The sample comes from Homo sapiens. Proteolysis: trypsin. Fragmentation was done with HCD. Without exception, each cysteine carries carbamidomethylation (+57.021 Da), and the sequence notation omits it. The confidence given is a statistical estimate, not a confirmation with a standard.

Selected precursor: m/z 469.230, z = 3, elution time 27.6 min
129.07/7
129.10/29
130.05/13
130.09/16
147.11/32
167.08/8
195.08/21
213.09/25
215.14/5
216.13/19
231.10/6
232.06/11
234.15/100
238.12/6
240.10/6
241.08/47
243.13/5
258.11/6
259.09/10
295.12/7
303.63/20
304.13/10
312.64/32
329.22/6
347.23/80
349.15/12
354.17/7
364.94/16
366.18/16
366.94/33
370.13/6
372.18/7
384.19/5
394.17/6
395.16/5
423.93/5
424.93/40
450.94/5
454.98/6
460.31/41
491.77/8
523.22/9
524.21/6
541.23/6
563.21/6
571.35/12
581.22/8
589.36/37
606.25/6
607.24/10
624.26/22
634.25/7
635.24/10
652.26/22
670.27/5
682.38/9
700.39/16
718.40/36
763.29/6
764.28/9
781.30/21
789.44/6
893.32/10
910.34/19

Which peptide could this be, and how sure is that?
1. EEEQTAEEILSK - 99%

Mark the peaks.
147.11: y1; 234.15: y2; 347.23: y3; 460.31: y4; 589.36: y5; 718.40: y6; 789.44: y7; 259.09: b2; 129.10: y1-18; 130.09: y1-17; 216.13: y2-18; 329.22: y3-18; 571.35: y5-18; 700.39: y6-18; 241.08: b2-18; 370.13: b3-18; 670.27: b6-18; 231.10: a2; 215.14: internal EI-28; 240.10: internal EQ-18; 243.13: internal EI; 258.11: internal EQ; 354.17: internal EEI-18; 372.18: internal EEI